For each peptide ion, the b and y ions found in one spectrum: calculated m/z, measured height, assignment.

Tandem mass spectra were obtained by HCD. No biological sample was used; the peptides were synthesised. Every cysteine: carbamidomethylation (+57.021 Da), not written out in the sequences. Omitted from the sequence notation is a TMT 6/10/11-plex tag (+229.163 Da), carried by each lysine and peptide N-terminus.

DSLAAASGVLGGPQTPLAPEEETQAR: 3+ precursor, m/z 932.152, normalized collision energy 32
[1680.819 90] [y16]
[1566.776 90] [y14]
[1554.833 30] [b15]
[1453.785 40] [b14]
[1341.664 160] [y12]
[1240.617 999] [y11]
[1228.673 370] [b12]
[1225.630 30] [y25++]
[1171.652 230] [b11]
[1143.564 100] [y10]
[1114.631 350] [b10]
[1030.480 270] [y9]
[1001.547 529] [b9]
[959.443 859] [y8]
[902.478 450] [b8]
[862.390 40] [y7]
[845.457 160] [b7]
[783.892 50] [y14++]
[758.425 250] [b6]
[733.348 90] [y6]
[687.387 260] [b5]
[671.336 20] [y12++]
[620.812 80] [y11++]
[616.350 160] [b4]
[604.305 60] [y5]
[545.313 80] [b3]
[515.744 30] [y9++]
[480.225 100] [y8++]
[475.262 70] [y4]
[432.229 20] [b2]
[374.215 30] [y3]
[345.197 50] [b1]
[246.156 60] [y2]
[175.119 100] [y1]

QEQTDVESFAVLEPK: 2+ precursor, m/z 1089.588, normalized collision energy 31
[1705.848 30] [b13]
[1576.806 20] [b12]
[1463.722 50] [b11]
[1364.653 60] [b10]
[1347.772 30] [y10]
[1293.616 30] [b9]
[1248.704 30] [y9]
[1146.548 40] [b8]
[1119.661 40] [y8]
[1059.516 90] [b7]
[1032.629 20] [y7]
[930.473 80] [b6]
[885.561 50] [y6]
[831.405 200] [b5]
[814.524 50] [y5]
[715.455 140] [y4]
[615.330 70] [b3]
[602.371 160] [y3]
[487.271 100] [b2]
[473.328 999] [y2]
[376.276 60] [y1]
[358.229 90] [b1]

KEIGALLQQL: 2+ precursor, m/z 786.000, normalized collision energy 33
[1311.840 110] [b8]
[1183.781 190] [b7]
[1070.697 200] [b6]
[957.613 120] [b5]
[886.576 40] [b4]
[829.555 60] [b3]
[720.453 539] [b9++]
[716.471 70] [b2]
[656.424 999] [b8++]
[592.394 739] [b7++]
[587.428 50] [b1]
[535.852 729] [b6++]
[501.303 20] [y4]
[479.310 280] [b5++]
[388.219 80] [y3]
[260.160 170] [y2]
[132.102 30] [y1]

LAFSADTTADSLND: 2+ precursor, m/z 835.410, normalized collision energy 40
[1222.615 140] [b10]
[1036.551 80] [b8]
[935.504 190] [b7]
[834.456 999] [b6]
[719.429 440] [b5]
[648.392 639] [b4]
[561.360 549] [b3]
[414.291 559] [b2]
[343.254 460] [b1]
[248.088 200] [y2]

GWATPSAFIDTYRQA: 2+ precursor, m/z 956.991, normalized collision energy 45
[1275.657 20] [b10]
[1268.627 50] [y11]
[1047.546 50] [b8]
[1013.505 40] [y8]
[900.478 170] [b7]
[829.441 120] [b6]
[753.353 40] [y6]
[645.356 490] [b4]
[638.326 500] [y5]
[544.308 609] [b3]
[537.278 100] [y4]
[473.271 839] [b2]
[374.215 90] [y3]
[287.192 999] [b1]
[218.114 80] [y2]

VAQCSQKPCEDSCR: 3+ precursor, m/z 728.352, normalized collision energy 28
[1004.968 90] [b13++]
[927.908 250] [y13++]
[924.953 50] [b12++]
[923.335 160] [y7]
[892.390 70] [y12++]
[881.437 969] [b11++]
[828.360 60] [y11++]
[823.923 100] [b10++]
[759.402 40] [b9++]
[748.345 80] [y10++]
[704.829 40] [y9++]
[679.387 30] [b8++]
[640.800 60] [y8++]
[630.860 999] [b7++]
[537.209 100] [y4]
[528.334 40] [b3]
[422.182 889] [y3]
[400.276 70] [b2]
[329.239 170] [b1]
[175.119 140] [y1]

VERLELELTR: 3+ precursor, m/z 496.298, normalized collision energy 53
[873.504 80] [y7]
[856.509 60] [b5]
[760.420 80] [y6]
[631.377 150] [y5]
[614.382 50] [b3]
[549.821 70] [b7++]
[518.293 190] [y4]
[485.300 50] [b6++]
[458.281 430] [b2]
[428.758 400] [b5++]
[389.251 230] [y3]
[329.239 589] [b1]
[307.695 210] [b3++]
[276.167 140] [y2]
[175.119 999] [y1]

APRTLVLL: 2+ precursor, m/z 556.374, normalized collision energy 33
[980.645 50] [b7]
[867.561 140] [b6]
[811.540 250] [y7]
[768.493 30] [b5]
[554.361 20] [b3]
[490.826 999] [b7++]
[434.284 480] [b6++]
[384.750 150] [b5++]
[328.208 110] [b4++]
[301.207 280] [b1]
[245.186 380] [y2]
[132.102 80] [y1]

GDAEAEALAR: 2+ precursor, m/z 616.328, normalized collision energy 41
[986.499 150] [b8]
[945.464 80] [y9]
[873.415 799] [b7]
[830.437 649] [y8]
[802.378 999] [b6]
[759.400 90] [y7]
[673.335 609] [b5]
[630.357 350] [y6]
[602.298 699] [b4]
[559.320 60] [y5]
[473.256 180] [b3]
[430.277 500] [y4]
[402.219 470] [b2]
[359.240 70] [y3]
[287.192 80] [b1]
[246.156 120] [y2]
[175.119 959] [y1]

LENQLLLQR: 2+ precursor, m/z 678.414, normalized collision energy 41
[1053.651 40] [b7]
[1013.574 210] [y8]
[940.567 280] [b6]
[884.531 250] [y7]
[827.482 649] [b5]
[770.488 80] [y6]
[714.398 999] [b4]
[642.430 80] [y5]
[586.340 350] [b3]
[529.346 120] [y4]
[472.297 310] [b2]
[416.262 110] [y3]
[343.254 320] [b1]
[303.178 130] [y2]
[175.119 659] [y1]